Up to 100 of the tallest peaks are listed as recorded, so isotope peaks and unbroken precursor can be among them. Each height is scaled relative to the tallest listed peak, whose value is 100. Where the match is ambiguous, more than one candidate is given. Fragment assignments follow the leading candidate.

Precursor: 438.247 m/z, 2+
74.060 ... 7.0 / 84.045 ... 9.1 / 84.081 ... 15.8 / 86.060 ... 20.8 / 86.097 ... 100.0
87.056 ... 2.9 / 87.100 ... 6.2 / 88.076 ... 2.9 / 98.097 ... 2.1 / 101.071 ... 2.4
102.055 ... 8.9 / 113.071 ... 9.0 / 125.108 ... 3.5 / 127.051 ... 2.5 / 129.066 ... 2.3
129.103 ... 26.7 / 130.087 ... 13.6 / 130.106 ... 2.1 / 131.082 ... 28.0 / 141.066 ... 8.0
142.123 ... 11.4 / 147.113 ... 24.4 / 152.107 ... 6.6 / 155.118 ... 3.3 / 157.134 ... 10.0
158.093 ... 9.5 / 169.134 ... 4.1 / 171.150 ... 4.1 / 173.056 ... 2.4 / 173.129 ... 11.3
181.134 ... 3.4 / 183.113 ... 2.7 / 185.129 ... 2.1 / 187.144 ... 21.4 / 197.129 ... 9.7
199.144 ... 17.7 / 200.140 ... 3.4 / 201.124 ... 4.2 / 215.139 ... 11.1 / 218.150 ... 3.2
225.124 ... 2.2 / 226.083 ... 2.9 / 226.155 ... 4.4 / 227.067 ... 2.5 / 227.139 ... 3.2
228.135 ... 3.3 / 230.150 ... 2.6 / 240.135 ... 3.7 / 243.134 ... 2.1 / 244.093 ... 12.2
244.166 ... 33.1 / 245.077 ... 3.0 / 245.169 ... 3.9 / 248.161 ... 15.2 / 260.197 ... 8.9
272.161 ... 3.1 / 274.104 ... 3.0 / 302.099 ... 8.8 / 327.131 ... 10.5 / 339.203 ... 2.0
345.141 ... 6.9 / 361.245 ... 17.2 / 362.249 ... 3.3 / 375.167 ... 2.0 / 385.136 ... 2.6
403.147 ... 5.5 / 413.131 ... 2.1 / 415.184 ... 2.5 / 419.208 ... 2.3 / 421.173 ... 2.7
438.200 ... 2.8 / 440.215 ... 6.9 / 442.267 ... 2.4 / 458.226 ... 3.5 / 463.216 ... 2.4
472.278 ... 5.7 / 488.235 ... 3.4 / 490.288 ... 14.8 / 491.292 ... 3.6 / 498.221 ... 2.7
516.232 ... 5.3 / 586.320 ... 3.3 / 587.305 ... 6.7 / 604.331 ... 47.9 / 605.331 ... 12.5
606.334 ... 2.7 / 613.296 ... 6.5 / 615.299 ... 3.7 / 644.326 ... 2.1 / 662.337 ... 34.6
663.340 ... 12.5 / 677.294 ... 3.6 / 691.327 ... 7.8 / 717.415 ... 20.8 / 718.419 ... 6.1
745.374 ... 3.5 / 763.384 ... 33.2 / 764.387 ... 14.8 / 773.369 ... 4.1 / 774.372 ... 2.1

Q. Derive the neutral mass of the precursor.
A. Taking the proton mass 1.00728 off the m/z and then multiplying by 2 gives 874.479 Da.

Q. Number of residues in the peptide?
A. Peptide length = 7 residues.

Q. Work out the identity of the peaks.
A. y1 147.113, y2 248.161, y3 361.245, y4 490.288, y5 604.331, b2 272.161, y1-H2O 129.103, y1-NH3 130.087, y2-H2O 230.150, y4-H2O 472.278, y5-H2O 586.320, y5-NH3 587.305, b4-NH3 498.221, a2 244.166, internal-NEIT 458.226, imm. T 74.060, imm. E-H2O 84.045, imm. K-NH3 84.081, imm. L/I 86.097, imm. N 87.056, imm. E 102.055, imm. L/I M+1 87.100, y1-H2O M+1 130.106, a2 M+1 245.169, y3 M+1 362.249, y4 M+1 491.292, y5 M+1 605.331, y5 M+2 606.334

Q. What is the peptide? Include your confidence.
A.
1. (ac)-TKNEITK (prob. 99%)

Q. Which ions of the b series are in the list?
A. b2.

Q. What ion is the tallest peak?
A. The annotation at m/z 86.097 is imm. L/I, which stands for the immonium ion of leucine or isoleucine.